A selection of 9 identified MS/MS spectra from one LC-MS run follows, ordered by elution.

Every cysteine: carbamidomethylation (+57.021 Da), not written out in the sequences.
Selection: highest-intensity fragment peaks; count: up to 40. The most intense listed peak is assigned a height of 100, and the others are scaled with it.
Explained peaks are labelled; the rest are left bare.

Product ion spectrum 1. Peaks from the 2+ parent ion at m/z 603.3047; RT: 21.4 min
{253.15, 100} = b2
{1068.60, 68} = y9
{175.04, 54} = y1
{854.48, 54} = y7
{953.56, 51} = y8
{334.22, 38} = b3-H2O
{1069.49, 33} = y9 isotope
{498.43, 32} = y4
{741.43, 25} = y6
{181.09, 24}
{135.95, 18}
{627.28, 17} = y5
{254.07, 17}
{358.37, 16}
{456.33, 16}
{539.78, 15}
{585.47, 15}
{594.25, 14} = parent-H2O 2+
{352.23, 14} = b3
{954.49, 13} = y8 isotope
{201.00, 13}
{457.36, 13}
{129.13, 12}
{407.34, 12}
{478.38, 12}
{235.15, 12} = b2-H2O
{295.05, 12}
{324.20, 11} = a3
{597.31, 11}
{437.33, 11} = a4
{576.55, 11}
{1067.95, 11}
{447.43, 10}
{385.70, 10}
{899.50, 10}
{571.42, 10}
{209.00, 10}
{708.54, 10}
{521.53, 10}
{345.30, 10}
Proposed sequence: HDVLNESVHR
Estimated probability: 99%
Backbone bonds with an ion: 7 of 9; Precursor neutral mass: 1204.595 Da

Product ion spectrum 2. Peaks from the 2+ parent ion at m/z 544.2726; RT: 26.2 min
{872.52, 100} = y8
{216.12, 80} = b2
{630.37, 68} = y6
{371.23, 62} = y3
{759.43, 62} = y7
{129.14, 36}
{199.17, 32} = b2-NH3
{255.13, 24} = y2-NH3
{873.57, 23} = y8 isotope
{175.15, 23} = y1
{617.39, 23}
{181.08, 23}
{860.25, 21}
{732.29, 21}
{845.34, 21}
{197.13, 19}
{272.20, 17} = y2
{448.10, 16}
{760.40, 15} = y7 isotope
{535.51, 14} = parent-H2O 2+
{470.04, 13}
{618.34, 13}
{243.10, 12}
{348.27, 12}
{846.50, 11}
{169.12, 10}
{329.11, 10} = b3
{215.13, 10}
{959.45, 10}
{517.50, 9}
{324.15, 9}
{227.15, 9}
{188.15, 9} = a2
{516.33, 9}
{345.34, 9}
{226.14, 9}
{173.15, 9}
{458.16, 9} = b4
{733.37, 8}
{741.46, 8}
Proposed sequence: SQLESGDVPR
Estimated probability: 99%
Backbone bonds with an ion: 6 of 9; Precursor neutral mass: 1086.531 Da

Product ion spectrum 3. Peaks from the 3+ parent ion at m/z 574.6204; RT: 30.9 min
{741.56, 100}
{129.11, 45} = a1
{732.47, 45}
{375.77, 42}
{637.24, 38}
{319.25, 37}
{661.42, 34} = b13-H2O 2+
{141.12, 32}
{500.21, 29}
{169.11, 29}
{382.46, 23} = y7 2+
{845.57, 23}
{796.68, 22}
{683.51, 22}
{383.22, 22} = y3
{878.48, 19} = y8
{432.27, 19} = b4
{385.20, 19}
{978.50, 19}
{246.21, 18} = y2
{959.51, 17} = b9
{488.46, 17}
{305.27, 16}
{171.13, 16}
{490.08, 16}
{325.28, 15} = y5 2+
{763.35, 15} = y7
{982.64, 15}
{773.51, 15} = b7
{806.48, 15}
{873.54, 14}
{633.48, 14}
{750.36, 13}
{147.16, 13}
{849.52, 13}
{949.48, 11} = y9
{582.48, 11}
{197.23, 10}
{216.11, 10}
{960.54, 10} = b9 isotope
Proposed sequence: RGFALDLADGGHEHAR
Estimated probability: 90%
Backbone bonds with an ion: 7 of 15; Precursor neutral mass: 1720.839 Da

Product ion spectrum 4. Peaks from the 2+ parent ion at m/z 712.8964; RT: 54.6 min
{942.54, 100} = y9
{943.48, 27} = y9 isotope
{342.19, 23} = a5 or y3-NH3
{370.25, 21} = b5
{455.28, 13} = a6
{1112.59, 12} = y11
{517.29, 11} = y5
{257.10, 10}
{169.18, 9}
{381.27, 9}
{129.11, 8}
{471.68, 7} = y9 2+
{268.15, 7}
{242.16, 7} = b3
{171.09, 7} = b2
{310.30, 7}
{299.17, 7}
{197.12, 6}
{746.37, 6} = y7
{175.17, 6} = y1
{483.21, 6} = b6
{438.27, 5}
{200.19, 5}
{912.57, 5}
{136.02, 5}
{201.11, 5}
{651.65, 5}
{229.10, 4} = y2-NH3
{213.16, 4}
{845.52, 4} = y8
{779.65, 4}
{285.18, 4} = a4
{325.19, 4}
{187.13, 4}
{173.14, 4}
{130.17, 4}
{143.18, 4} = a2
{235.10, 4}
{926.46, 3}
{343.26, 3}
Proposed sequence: LGAAGIPVNDASIAR
Estimated probability: 99%
Backbone bonds with an ion: 9 of 14; Precursor neutral mass: 1423.778 Da

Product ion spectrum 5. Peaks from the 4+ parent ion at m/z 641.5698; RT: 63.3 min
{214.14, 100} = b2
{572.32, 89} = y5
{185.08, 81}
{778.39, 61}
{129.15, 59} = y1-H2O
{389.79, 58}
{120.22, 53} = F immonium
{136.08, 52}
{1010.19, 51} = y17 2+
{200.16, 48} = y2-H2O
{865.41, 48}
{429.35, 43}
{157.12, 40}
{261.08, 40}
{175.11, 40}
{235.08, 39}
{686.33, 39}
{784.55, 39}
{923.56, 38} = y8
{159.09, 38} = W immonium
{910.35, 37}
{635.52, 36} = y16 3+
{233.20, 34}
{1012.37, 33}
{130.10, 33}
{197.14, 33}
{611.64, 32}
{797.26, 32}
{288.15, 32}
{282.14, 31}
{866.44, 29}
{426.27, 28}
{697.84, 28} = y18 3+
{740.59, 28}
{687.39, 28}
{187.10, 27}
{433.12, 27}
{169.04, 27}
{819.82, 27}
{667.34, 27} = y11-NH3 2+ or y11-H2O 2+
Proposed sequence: VNLFADATEDHQWIHVDPEKAK
Estimated probability: 90%
Backbone bonds with an ion: 6 of 21; Precursor neutral mass: 2562.250 Da

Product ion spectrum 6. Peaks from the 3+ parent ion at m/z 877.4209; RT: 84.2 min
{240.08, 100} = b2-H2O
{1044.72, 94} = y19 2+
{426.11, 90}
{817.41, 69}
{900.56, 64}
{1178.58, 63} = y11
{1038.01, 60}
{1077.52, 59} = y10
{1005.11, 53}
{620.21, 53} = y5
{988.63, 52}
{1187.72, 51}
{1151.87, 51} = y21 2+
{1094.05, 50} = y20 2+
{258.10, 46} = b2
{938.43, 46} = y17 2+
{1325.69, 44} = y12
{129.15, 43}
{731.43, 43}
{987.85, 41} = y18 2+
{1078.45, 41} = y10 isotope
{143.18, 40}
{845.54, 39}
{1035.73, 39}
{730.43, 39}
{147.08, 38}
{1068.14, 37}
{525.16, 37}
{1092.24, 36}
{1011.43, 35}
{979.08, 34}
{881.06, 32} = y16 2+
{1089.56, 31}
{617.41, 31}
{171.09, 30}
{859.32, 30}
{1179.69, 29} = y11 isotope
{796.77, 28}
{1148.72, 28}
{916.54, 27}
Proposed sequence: EQADVIVDNLAHFTPSGTDGYPQR
Estimated probability: 99%
Backbone bonds with an ion: 11 of 23; Precursor neutral mass: 2629.241 Da

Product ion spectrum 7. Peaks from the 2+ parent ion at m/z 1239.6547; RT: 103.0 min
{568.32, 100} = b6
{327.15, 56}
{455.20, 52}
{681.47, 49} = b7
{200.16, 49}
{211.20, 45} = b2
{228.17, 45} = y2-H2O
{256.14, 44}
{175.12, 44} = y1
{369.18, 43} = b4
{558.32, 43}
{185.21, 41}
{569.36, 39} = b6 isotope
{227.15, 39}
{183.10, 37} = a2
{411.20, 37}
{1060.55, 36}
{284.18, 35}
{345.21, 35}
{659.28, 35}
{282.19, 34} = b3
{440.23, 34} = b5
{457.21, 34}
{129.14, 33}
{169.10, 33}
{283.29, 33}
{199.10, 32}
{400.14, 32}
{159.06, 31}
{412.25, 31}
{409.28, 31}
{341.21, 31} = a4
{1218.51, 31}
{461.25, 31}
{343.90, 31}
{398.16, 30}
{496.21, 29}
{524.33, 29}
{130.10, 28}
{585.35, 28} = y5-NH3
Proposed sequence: LPASAQLPLAEGLSAPLSCLNEAR
Estimated probability: 90%
Backbone bonds with an ion: 7 of 23; Precursor neutral mass: 2477.295 Da

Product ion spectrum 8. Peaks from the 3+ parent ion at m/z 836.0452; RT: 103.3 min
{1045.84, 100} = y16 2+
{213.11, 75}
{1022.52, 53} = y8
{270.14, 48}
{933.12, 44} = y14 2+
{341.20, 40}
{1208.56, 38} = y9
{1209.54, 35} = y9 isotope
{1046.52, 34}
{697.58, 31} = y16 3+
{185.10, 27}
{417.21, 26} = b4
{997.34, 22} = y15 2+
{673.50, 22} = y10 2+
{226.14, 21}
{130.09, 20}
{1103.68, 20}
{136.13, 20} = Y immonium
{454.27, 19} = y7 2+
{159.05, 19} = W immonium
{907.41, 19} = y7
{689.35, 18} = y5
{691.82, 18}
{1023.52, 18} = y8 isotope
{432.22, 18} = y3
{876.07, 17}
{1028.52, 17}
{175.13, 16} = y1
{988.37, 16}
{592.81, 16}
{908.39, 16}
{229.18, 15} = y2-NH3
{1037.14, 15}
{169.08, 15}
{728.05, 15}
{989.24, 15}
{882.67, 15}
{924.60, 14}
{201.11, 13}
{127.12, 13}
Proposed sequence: FGPDPQDLYQHWDAFQEWAR
Estimated probability: 99%
Backbone bonds with an ion: 10 of 19; Precursor neutral mass: 2505.114 Da

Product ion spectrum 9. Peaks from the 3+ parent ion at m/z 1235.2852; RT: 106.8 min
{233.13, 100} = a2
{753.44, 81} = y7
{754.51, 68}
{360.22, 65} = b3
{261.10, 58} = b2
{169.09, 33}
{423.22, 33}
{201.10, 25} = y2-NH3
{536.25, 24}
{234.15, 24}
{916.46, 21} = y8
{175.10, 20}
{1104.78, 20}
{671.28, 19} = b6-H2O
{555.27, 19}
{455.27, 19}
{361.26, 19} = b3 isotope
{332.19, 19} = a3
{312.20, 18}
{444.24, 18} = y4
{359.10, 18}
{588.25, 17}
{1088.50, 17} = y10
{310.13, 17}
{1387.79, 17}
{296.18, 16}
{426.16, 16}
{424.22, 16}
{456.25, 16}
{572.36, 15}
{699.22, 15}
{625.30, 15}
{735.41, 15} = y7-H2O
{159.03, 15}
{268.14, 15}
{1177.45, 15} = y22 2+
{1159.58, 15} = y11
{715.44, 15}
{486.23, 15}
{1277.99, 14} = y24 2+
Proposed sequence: M[Oxidation]IVETVNEFAAEILRPAAEEADEAATYPPDLIAK
Estimated probability: 90%
Backbone bonds with an ion: 9 of 33; Precursor neutral mass: 3702.834 Da

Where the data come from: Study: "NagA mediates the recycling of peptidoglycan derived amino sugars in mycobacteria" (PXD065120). The analysed material came from Mycolicibacterium smegmatis. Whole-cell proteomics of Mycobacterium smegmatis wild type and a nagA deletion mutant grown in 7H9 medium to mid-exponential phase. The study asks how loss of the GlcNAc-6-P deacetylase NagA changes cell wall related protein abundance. Recorded for this sample: material: whole cells; medium: Middlebrook 7H9; time: mid-exponential phase (OD600 0.8); genotype: nagA deletion mutant. Proteolytic enzyme: trypsin. These spectra were measured on Orbitrap Fusion. The fragment scans are low resolution (about ±0.5 m/z).